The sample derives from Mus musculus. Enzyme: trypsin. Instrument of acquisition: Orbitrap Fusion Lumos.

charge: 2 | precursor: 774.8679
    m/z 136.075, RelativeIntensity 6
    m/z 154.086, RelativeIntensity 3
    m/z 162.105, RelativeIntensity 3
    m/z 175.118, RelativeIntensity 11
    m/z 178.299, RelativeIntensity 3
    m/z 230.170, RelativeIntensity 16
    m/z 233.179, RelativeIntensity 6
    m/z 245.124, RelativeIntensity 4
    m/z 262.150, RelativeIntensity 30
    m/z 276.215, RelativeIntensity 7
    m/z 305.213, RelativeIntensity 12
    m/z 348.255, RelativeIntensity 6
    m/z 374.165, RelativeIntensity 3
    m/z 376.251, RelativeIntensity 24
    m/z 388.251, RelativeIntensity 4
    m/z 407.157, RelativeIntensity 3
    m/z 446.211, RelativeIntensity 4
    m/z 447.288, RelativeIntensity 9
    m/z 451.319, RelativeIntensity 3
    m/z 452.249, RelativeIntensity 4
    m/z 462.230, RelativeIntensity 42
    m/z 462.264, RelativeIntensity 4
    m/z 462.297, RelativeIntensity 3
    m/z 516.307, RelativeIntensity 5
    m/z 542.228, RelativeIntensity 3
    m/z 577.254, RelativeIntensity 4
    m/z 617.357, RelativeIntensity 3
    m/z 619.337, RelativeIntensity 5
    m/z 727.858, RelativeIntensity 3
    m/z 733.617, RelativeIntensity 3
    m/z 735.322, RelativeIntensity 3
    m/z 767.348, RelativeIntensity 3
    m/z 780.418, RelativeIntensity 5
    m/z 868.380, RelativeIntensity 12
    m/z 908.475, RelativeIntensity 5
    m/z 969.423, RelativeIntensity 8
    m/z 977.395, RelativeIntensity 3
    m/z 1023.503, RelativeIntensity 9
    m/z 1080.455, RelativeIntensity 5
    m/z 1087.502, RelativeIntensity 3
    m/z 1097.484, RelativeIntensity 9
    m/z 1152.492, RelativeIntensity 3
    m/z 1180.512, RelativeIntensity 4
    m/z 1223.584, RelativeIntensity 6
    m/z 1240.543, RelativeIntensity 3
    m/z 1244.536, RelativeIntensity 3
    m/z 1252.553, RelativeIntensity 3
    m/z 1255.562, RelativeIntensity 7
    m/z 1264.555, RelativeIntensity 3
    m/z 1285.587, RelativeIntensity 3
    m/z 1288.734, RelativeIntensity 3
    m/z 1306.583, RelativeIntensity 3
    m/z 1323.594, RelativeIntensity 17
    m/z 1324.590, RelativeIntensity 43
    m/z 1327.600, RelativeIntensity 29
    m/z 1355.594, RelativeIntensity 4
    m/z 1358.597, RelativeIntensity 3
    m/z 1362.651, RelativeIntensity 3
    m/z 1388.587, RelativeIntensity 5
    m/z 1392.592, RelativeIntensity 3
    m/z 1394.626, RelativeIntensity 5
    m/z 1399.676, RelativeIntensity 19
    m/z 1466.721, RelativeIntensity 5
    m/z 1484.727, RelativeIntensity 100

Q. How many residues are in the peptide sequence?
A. Number of residues: 10.

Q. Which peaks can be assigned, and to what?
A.
immonium Y	136.075
y1	175.118
y2-NH3	245.124
y2	262.150
whole tag	305.213
y3-NH3	374.165
int(YQD)	407.157
b1	452.249
y4	462.230
b2-CH4SO	516.307
y5	577.254
b3-CH4SO	617.357
b4-CH4SO	780.418
y7	868.380
b5-CH4SO	908.475
y8	969.423
b6-CH4SO	1023.503
y9-NH3	1080.455
b6	1087.502
y9	1097.484
b8-CH4SO	1223.584

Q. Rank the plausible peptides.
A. (tmtpro)-M(ox)QTYQDAESR, probability 99%